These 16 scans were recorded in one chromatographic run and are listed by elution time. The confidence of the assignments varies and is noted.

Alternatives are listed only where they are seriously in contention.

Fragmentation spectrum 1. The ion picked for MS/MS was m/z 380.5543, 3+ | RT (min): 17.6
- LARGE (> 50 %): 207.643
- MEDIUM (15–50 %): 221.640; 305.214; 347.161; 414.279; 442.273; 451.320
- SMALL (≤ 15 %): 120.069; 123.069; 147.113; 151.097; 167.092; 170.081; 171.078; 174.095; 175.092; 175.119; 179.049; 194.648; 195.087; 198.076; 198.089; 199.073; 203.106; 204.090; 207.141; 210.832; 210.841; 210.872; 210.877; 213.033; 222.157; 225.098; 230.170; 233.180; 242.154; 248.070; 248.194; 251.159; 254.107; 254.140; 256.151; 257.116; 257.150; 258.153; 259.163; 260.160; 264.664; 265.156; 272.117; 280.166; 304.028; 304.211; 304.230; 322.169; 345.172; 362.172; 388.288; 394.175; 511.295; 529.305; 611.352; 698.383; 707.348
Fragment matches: -
Possible peptides: not identified

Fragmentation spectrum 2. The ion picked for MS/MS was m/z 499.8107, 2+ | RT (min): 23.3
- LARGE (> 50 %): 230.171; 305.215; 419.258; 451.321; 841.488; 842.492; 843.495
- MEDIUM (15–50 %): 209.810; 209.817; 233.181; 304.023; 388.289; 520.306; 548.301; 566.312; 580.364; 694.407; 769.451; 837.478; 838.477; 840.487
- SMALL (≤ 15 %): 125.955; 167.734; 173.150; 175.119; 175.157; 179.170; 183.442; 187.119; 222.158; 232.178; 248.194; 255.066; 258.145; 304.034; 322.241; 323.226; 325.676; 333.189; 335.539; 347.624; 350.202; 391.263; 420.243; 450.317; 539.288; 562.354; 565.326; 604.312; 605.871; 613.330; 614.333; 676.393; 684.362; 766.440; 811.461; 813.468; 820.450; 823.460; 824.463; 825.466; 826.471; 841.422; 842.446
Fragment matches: -
Possible peptides: no peptide assigned

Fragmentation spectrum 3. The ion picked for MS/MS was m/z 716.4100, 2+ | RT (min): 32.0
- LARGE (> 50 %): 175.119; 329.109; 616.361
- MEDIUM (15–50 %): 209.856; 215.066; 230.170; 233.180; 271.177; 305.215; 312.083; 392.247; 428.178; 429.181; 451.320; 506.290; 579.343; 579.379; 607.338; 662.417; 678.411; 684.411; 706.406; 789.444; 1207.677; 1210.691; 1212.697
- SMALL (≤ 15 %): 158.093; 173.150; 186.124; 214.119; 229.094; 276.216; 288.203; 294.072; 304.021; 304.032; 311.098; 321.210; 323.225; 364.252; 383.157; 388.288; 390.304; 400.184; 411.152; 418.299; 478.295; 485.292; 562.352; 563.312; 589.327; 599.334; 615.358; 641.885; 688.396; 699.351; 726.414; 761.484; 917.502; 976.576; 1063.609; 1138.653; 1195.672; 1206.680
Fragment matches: whole tag 305.215, a1 364.252, b1 392.247, y1 451.320, a2 478.295, b2 506.290, y2-NH3 562.352, a3 579.343, y2 579.379, b3-H2O 589.327, b3 607.338, y3-CH4SO 662.417, a4 678.411, parent-CH4SO++ 684.411, b4-H2O 688.396, b4 706.406, y3 726.414, y4-CH4SO 761.484, b5-CH4SO 789.444, b6-CH4SO 917.502, y6-CH4SO 976.576
Possible peptides:
1) [TMTpro]-SNTVM[Oxidation]QK[TMTpro] (95%)

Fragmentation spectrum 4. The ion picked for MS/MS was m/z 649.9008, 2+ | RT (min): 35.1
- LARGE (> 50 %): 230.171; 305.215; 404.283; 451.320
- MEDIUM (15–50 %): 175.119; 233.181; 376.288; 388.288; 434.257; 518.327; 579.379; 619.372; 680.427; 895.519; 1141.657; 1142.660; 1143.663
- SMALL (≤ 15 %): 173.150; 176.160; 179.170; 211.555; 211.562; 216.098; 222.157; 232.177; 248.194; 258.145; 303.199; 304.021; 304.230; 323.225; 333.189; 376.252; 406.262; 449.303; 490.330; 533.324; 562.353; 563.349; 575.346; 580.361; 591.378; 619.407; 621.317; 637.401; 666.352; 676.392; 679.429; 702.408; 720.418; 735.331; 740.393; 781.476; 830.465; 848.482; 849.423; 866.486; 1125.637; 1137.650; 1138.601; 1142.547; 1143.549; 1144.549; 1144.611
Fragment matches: -
Possible peptides: no confident match

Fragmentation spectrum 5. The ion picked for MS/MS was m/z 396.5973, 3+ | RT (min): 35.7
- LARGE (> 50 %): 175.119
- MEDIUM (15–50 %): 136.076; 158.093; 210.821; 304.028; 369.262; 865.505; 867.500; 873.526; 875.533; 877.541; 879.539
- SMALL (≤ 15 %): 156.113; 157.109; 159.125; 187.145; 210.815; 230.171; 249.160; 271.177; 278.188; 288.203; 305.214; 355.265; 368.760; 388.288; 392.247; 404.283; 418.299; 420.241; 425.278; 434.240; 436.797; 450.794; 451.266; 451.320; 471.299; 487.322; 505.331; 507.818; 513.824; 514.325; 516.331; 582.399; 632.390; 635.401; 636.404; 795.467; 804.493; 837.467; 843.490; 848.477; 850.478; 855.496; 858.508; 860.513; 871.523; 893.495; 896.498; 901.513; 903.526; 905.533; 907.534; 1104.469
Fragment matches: -
Possible peptides: none found

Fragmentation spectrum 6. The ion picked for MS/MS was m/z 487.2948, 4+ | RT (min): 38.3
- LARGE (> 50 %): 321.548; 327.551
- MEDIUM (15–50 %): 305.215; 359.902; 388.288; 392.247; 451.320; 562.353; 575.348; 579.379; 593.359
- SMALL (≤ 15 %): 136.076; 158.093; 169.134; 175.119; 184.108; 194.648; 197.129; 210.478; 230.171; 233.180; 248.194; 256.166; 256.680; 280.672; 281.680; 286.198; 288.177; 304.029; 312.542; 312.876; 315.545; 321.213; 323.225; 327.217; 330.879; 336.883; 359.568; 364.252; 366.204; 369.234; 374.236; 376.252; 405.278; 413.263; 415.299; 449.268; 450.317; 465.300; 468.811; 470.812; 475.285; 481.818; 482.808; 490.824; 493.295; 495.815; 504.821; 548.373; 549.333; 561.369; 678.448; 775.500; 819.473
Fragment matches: -
Possible peptides: unidentified

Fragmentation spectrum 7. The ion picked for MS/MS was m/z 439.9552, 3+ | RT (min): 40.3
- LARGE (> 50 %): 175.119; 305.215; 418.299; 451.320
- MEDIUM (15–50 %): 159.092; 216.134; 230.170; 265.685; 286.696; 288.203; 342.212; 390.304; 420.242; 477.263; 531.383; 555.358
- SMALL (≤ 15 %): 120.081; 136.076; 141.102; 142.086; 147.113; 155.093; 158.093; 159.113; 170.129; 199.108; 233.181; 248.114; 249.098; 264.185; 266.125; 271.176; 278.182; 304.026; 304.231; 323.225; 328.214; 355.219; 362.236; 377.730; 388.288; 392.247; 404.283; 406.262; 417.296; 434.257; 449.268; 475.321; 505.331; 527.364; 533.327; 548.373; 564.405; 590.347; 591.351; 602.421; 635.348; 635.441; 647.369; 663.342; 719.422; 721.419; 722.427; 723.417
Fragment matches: -
Possible peptides: not identified

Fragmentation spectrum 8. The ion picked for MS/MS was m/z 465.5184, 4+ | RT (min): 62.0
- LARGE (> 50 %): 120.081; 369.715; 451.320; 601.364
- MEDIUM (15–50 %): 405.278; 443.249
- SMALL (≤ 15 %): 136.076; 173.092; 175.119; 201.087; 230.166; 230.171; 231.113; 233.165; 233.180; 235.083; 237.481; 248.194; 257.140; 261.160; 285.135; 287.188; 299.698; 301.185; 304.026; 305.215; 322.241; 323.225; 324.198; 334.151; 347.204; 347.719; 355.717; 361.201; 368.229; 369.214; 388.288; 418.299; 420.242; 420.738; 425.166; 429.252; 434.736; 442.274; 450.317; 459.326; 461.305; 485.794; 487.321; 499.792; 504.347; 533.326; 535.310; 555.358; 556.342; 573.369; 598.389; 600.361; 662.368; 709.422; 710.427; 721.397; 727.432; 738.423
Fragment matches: -
Possible peptides: unidentified

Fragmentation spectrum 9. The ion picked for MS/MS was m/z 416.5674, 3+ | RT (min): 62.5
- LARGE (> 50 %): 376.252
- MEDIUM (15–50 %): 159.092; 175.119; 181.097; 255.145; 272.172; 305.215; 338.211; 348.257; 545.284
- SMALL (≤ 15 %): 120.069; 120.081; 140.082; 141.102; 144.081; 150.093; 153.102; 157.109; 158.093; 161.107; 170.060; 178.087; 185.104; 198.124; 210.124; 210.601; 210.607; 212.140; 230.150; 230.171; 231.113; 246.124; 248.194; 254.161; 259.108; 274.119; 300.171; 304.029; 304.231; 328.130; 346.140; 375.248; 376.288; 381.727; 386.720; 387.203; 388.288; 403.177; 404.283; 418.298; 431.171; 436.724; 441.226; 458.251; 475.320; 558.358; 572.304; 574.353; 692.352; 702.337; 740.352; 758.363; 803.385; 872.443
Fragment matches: -
Possible peptides: unknown

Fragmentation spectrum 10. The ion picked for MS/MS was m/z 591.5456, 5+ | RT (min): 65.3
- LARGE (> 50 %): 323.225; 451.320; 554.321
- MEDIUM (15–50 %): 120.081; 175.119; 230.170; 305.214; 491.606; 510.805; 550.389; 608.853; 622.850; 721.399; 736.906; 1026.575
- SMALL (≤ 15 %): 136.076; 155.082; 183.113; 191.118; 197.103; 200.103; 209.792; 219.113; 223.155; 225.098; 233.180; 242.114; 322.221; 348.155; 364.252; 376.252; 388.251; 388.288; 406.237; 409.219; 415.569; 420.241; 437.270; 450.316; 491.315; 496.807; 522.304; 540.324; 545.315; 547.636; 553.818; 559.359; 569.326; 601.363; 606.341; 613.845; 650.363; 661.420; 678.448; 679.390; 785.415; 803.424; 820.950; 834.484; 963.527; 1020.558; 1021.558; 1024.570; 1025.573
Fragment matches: -
Possible peptides: unassigned

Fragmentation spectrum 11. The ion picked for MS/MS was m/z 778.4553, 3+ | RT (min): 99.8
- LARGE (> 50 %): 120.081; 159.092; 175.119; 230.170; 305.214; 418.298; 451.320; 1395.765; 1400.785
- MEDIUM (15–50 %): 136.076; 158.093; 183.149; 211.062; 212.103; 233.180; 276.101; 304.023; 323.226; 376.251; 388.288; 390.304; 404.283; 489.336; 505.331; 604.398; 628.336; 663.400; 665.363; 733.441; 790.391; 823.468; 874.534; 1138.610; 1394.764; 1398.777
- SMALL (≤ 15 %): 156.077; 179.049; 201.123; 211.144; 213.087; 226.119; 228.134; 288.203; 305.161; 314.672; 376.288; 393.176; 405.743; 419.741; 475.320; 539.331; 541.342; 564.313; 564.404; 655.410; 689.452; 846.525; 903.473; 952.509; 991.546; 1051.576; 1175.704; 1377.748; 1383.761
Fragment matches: -
Possible peptides: unknown

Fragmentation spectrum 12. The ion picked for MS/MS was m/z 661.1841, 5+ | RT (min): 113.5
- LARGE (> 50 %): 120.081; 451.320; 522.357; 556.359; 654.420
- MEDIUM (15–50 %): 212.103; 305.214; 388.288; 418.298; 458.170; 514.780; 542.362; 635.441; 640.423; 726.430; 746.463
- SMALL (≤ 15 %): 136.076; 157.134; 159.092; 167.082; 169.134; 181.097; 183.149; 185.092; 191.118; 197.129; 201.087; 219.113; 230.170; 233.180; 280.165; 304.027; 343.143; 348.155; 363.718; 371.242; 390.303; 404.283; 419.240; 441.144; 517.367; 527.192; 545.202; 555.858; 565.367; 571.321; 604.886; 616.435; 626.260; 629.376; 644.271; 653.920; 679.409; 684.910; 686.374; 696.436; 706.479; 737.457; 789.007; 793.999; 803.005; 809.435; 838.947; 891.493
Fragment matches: -
Possible peptides: not identified

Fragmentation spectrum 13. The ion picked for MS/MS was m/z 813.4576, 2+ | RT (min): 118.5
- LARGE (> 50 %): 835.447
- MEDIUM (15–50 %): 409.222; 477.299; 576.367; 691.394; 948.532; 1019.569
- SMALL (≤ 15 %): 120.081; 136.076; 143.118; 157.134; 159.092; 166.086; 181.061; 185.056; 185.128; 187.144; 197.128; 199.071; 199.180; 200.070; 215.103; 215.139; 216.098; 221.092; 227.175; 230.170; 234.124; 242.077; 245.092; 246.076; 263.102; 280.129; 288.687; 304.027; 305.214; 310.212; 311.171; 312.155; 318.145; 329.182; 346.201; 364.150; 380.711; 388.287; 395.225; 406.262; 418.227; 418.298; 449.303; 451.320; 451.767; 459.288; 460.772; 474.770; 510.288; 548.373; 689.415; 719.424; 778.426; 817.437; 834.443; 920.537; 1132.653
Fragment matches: -
Possible peptides: unassigned

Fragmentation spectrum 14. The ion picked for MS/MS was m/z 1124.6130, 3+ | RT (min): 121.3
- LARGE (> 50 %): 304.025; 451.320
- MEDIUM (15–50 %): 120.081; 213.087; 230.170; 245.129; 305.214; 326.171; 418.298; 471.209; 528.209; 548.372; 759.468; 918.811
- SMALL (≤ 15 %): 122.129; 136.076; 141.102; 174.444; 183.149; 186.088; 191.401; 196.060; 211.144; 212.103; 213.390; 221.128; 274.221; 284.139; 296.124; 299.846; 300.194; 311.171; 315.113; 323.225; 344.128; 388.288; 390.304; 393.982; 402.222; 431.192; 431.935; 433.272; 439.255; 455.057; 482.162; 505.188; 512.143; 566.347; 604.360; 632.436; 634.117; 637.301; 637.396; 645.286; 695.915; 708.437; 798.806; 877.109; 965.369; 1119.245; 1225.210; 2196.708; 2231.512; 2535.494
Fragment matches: -
Possible peptides: no confident match

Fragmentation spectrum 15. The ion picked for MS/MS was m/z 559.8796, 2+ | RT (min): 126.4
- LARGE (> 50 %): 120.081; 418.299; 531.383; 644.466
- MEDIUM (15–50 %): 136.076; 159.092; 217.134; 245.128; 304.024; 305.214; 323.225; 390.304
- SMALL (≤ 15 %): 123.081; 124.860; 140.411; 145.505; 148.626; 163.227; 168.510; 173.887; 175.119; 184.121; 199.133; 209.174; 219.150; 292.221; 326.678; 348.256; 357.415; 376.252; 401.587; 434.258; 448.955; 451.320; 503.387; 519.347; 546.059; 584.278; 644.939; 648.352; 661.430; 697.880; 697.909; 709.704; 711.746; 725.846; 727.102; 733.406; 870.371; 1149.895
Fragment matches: -
Possible peptides: no peptide assigned

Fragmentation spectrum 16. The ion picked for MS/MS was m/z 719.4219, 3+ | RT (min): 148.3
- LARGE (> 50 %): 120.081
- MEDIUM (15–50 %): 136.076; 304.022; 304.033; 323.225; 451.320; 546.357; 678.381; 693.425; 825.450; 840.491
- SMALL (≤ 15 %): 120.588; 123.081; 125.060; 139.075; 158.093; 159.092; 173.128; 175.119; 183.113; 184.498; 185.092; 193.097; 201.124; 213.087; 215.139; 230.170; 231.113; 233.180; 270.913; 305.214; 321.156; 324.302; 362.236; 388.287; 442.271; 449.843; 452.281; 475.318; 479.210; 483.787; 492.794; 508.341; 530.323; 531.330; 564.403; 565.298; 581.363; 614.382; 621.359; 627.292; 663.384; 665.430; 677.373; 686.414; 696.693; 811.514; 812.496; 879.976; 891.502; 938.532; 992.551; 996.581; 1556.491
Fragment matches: F immonium 120.081, y1-NH3 158.093, y1 175.119, whole tag 305.214, b2 565.298, y5 677.373, b3 678.381, b4 825.450, y7 891.502, b5 938.532, y8 992.551
Possible peptides:
1) [TMTpro]-MELFLLLTTILQNFR (95%)

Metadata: Species sampled: Rattus norvegicus. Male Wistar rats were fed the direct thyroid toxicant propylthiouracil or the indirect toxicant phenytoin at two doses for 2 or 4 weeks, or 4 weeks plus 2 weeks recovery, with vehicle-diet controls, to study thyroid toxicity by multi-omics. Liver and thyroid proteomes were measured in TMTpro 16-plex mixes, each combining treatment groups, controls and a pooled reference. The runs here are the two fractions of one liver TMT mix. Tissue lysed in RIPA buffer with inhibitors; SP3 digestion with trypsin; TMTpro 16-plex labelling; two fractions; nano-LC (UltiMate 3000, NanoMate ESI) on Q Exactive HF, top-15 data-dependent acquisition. The sample: strain: Wistar (RjHan:WI), male; material: liver; fraction: 1. Protein digestion was performed with trypsin. Fragmentation: HCD; instrument: Q Exactive HF.